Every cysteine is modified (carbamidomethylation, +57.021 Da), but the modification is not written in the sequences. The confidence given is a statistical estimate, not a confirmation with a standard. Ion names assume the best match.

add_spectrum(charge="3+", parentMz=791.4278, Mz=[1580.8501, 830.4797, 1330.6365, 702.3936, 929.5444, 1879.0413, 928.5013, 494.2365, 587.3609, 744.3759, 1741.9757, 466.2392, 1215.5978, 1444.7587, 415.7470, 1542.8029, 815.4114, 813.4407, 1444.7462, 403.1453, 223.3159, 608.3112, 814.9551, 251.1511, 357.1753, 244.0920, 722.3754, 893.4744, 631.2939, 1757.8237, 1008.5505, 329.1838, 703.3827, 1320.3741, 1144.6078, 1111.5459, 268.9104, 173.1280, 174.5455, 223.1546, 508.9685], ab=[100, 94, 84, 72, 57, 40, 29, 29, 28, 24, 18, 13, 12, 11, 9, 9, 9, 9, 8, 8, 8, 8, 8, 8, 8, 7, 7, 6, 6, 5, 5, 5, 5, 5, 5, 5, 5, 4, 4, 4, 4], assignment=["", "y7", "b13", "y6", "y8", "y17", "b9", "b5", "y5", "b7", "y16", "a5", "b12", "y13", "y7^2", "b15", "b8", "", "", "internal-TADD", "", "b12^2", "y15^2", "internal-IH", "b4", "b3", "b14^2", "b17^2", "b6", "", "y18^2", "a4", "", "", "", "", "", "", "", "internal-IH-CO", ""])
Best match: GEGIHHIAITADDIVKDVNRAK
Certainty: 99%
Other contenders: none found
Mods: none; Elemental formula: C102H170N32O33; Calculated monoisotopic mass: 2371.2608 Da; Error: +0.3 ppm; Share of listed intensity explained: 79%; Protein's organism: Nitrososphaera viennensis; Neutral mass: 2371.262 Da; Residues the ladder does not order: G1-G3, T10-D12, V18-K22

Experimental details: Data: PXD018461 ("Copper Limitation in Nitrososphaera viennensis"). The sample was obtained from Nitrososphaera viennensis EN76. Conditions of this sample: strain: EN76; material: cells; treatment: copper limitation (TETA chelator); time: 13 days; extract: TRIzol protein extract. The digesting enzyme was trypsin. MS/MS acquired on Q Exactive Plus. These are deconvoluted peaks, so an ion of higher charge, the precursor included, can appear at its 1+ m/z.